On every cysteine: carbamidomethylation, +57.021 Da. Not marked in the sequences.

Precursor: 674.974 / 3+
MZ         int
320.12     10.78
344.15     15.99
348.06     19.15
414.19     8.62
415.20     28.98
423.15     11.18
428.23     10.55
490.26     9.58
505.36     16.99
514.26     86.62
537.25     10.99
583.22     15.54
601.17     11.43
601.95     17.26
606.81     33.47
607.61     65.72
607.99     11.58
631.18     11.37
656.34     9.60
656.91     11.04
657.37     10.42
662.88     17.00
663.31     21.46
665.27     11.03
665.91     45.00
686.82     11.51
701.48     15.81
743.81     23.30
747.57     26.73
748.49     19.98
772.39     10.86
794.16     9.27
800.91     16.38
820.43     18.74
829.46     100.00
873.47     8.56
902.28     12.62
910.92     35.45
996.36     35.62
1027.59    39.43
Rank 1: DSYGNNCGKPGTATENLPK - secure
Formula: C83H131N25O32S | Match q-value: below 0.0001 | Protein: Choline transporter-like protein (AB1Y20_005572, A0AB34J654) | Protein's organism: Prymnesium parvum | Stretches of unproven order: D1-S2, G8-K9, P10-G11, T14-K19
Fragment assignments: y6 at 701.48 | y7 at 772.39 | y8 at 873.47 | y10 at 1027.59 | y10^2 at 514.26 | y12^2 at 606.81 | y13^2 at 686.82 | y14^2 at 743.81 | y15^2 at 800.91 | y16^2 at 829.46 | y17^2 at 910.92 | b4 at 423.15 | b5 at 537.25 | b9 at 996.36 | b3-18 at 348.06

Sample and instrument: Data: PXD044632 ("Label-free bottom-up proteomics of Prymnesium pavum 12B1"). Derived from Prymnesium parvum. Recorded for this sample: strain: 12B1; material: lyophilized cell pellet; extract: tryptic peptides (urea/SDS lysate). The protein sample was treated with trypsin for digestion. Fragmentation was carried out by CID, with Orbitrap Fusion as the instrument. Fragments were measured at unit resolution, so match them within 0.5 m/z.